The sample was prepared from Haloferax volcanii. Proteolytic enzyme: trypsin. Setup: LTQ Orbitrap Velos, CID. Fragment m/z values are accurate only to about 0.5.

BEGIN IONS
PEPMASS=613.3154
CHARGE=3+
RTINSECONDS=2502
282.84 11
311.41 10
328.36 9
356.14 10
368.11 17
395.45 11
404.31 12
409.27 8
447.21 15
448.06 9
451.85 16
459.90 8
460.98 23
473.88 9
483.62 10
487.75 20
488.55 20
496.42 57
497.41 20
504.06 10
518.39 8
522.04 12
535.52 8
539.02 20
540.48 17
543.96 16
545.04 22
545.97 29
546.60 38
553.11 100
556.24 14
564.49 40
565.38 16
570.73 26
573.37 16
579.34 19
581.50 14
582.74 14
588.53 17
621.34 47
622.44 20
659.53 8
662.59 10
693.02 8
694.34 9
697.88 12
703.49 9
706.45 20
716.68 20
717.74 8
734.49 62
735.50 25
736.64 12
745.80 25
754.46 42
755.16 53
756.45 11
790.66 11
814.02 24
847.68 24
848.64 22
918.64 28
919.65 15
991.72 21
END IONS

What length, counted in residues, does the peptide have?
The peptide is 17 residues long.

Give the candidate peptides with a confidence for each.
SDKPHQNLAIIGHVDHG
Reliability: 99%

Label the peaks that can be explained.
553.11 = b10^2+, 734.49 = y7, 496.42 = b9^2+, 621.34 = y6, 754.46 = y14^2+, 564.49 = y5, 918.64 = y9, 735.50 = y7 isotope, 847.68 = y8, 460.98 = b8^2+, 991.72 = b9, 622.44 = y6 isotope, 573.37 = y11^2+, 919.65 = y9 isotope, 404.31 = b7^2+, 328.36 = y3, 459.90 = y9^2+

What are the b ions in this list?
b7, b8, b9 and b10.

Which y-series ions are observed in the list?
y3, y5, y6, y7, y8, y9, y11 and y14.